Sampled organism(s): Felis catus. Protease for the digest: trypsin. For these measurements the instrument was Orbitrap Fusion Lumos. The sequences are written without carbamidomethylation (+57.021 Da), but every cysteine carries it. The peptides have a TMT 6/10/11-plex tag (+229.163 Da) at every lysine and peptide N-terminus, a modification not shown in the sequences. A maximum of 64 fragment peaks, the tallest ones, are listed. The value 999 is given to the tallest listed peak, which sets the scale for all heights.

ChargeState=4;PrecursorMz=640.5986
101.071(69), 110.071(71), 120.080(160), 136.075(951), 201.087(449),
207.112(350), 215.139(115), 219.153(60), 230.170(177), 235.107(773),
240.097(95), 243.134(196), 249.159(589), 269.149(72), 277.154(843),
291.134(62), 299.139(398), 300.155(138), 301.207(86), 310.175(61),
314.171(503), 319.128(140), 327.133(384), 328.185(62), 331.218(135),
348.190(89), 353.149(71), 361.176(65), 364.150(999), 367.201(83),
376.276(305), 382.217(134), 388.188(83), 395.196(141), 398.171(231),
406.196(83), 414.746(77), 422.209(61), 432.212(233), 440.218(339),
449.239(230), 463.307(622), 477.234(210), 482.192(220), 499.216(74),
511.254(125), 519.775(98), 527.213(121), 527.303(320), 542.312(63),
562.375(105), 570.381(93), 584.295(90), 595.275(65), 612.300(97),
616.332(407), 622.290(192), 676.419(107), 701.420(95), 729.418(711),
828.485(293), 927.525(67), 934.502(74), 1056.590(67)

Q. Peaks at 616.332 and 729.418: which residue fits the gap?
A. They sit 113.086 apart, and that matches leucine or isoleucine (L/I) (residue mass 113.084).

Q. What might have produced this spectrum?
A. TPMGIVLDALEQQEENVSK
Chance of being right: 99%

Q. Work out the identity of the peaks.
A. 376.276 y1, 463.307 y2, 562.375 y3, 676.419 y4, 934.502 y6, 331.218 b1, 616.332 b4, 729.418 b5, 828.485 b6, 1056.590 b8, 701.420 a5, 101.071 Imm-Q, 230.170 whole tag

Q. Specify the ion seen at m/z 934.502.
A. The annotation at m/z 934.502 is y6, which stands for the last 6 residues (EENVSK), charge 1+.

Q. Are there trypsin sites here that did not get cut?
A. None were missed.